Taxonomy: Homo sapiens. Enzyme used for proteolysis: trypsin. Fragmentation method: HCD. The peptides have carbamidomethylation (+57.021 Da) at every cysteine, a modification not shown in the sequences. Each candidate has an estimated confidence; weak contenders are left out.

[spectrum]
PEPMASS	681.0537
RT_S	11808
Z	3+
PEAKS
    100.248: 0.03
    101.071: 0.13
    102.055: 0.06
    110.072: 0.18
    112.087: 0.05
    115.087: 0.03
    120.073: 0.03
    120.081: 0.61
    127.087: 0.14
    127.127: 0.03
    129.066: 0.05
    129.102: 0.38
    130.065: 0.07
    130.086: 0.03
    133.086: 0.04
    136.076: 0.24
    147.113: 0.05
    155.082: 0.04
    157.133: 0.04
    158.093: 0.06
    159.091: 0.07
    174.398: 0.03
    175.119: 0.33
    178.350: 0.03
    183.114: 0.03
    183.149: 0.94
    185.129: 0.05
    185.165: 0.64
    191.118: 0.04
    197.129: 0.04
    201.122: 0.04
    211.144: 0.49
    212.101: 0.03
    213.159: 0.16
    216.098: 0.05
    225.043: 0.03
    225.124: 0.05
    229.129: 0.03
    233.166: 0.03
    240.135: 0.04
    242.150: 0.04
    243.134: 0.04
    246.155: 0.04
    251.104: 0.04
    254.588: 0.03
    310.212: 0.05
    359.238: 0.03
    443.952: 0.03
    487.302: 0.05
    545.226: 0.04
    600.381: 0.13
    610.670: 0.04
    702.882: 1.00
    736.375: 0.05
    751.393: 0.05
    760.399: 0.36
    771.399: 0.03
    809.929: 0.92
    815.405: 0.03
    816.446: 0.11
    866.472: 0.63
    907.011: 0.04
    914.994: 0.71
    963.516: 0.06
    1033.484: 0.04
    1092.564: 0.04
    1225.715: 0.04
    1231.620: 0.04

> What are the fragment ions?
101.071 = Q immonium; 102.055 = E immonium; 112.087 = R-NH3 immonium; 120.081 = F immonium; 157.133 = LA-CO internal; 158.093 = y1-NH3; 175.119 = y1; 183.149 = PL-CO internal; 185.129 = LA internal; 185.165 = a2; 197.129 = VP internal; 211.144 = PL internal; 213.159 = b2; 225.124 = EI-H2O internal; 229.129 = y2-NH3; 242.150 = IQ internal; 243.134 = EI internal; 246.155 = y2; 310.212 = b3; 359.238 = y3; 487.302 = y4; 600.381 = y5; 702.882 = y12++; 751.393 = y13-H2O++; 760.399 = y13++; 809.929 = y14++; 816.446 = y7; 866.472 = y15++; 914.994 = y16++; 963.516 = y8; 1092.564 = y9

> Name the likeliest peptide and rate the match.
LVPLVN[+0.9840]GVREFSEIQLAR (confident)